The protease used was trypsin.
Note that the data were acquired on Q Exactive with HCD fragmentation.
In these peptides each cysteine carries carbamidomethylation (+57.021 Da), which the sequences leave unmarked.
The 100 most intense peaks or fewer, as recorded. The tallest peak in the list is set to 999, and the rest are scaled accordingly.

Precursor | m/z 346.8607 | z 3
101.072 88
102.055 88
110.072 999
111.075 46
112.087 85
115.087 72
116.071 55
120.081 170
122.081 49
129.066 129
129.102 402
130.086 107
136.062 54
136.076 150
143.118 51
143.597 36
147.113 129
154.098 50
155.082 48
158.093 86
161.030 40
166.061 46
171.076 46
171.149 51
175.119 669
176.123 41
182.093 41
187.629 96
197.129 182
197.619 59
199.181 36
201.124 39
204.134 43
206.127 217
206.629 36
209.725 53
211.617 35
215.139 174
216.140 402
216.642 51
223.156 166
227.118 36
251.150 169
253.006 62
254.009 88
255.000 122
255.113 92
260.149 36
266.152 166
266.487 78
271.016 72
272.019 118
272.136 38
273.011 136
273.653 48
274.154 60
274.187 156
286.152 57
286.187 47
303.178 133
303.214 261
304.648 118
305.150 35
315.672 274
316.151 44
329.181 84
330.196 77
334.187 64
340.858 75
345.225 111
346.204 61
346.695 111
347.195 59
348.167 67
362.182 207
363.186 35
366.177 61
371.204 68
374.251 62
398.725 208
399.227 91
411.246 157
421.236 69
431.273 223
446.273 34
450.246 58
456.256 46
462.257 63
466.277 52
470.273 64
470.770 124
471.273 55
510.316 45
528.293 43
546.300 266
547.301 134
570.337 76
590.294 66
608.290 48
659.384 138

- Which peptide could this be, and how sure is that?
  EIHLDGAKR, 0.99

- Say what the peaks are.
  - internal-GA-CO, 101.072
- a1, 102.055
- Imm-H, 110.072
- Imm-H M+1, 111.075
- Imm-R-NH3, 112.087
- internal-GA, 129.066
- y2-NH3^2+, 143.597
- y1-NH3, 158.093
- y1, 175.119
- y1 M+1, 176.123
- y3^2+, 187.629
- a2, 215.139
- y4^2+, 216.140
- y4^2+ M+1, 216.642
- internal-IH-CO, 223.156
- internal-IH, 251.150
- y7^3+, 266.152
- y7^3+ M+1, 266.487
- y5^2+, 273.653
- y2-NH3, 286.187
- y2, 303.214
- y6^2+, 330.196
- parent-H2O^3+, 340.858
- b3-H2O, 362.182
- b3-H2O M+1, 363.186
- internal-HLD, 366.177
- y3, 374.251
- y7^2+, 398.725
- y7^2+ M+1, 399.227
- y4, 431.273
- y5-H2O, 528.293
- y5, 546.300
- y5 M+1, 547.301
- b5-H2O, 590.294
- y6, 659.384